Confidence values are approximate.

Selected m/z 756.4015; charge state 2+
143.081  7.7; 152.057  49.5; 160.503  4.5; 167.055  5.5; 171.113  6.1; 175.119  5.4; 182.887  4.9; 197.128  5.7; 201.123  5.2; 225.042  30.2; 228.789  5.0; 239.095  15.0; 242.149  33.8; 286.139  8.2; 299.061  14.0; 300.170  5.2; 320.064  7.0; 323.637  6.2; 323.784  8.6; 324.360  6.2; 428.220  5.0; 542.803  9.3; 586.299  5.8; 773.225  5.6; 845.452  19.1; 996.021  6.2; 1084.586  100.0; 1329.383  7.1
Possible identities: {"AAVADPATLAAWAQR": "90%"}
Mods: none
Calculated mass: 1510.7892 Da
Precursor error: -0.5 ppm
Matched intensity: 45%
Source protein: Myosin-11 (nmy-1, Q20641)
Location: 12-26
Species: Caenorhabditis elegans
Order not fixed by the main ion series: A4-D5, P6-Q14
Peak labels: 143.081 -> b2+ | 171.113 -> int(AV) | 175.119 -> y1+ | 242.149 -> b3+ | 286.139 -> int(VAD) | 428.220 -> b5+ | 542.803 -> y10++ | 1084.586 -> y10+

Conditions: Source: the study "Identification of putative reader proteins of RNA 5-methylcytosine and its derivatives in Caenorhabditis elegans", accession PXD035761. The sample was taken from Caenorhabditis elegans. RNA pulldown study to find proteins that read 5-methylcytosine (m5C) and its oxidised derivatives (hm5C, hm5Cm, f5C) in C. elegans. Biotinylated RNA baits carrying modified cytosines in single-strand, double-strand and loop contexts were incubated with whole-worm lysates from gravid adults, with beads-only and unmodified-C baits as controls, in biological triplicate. Recorded for this sample: material: whole worm lysate, RNA bait pulldown; time: gravid adult; medium: NGM plates with E. coli HB101. The digesting enzyme was trypsin. The data come from Q Exactive. Charge deconvolution was applied to those fragments whose charge was readable.